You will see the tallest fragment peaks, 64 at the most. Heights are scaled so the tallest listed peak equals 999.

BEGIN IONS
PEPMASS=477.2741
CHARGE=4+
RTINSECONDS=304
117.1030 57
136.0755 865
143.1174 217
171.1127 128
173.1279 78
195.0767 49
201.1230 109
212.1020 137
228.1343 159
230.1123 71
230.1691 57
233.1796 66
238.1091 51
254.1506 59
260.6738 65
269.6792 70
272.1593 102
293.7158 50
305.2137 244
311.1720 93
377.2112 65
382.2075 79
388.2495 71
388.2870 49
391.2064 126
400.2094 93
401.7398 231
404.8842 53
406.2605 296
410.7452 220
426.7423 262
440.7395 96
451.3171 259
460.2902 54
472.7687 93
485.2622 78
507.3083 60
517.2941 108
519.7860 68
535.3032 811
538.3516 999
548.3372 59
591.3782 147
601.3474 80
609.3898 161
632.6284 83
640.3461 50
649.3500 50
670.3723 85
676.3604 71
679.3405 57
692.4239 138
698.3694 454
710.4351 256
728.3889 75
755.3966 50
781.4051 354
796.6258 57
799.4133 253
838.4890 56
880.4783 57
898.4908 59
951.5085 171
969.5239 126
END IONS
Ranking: {"[+304.2071]-TEYTVAVQTASK[+304.2071]": "99%"}
Formula: C72[13C]14H142N16[15N]4O27; Theoretical neutral mass: 1905.0704 Da; Precursor mass error: -1.6 ppm; Bond coverage: 11 of 11; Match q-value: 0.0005; Protein: Phytanoyl-CoA hydroxylase-interacting protein-like (PHYHIPL, Q96FC7); Taxon: Homo sapiens; Measured neutral mass: 1905.067 Da; Residues whose order the peaks leave open: none
Fragment ions: {"Imm-Y": 136.0755, "internal VA-28": 143.1174, "internal VA": 171.1127, "internal TV-28": 173.1279, "internal TV": 201.1230, "internal QT-18": 212.1020, "internal VQ": 228.1343, "internal QT": 230.1123, "internal TVA-18": 254.1506, "y2-18(2+)": 260.6738, "y2(2+)": 269.6792, "internal TVA": 272.1593, "whole tag": 305.2137, "b1": 406.2605, "y5-18(2+)": 410.7452, "y1": 451.3171, "parent-18(4+)": 472.7687, "a2": 507.3083, "b2-18": 517.2941, "b2": 535.3032, "y2": 538.3516, "y3-18": 591.3782, "y3": 609.3898, "a3": 670.3723, "y4-18": 692.4239, "b3": 698.3694, "y4": 710.4351, "b4-18": 781.4051, "b4": 799.4133, "y5": 838.4890, "b5-18": 880.4783, "b5": 898.4908, "b6-18": 951.5085, "b6": 969.5239}

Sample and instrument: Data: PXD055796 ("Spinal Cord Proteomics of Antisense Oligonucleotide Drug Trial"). Biological source: Homo sapiens. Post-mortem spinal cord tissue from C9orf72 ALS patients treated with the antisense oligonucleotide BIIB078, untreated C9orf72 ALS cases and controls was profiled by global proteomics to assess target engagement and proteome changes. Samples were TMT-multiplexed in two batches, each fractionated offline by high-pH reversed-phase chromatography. Conditions of this sample: run type: fraction series; material: spinal cord tissue; extract: high-pH reversed-phase peptide fraction; fraction: 87. Cleaved with trypsin. For these measurements the instrument was Orbitrap Astral and fragmentation was done by HCD.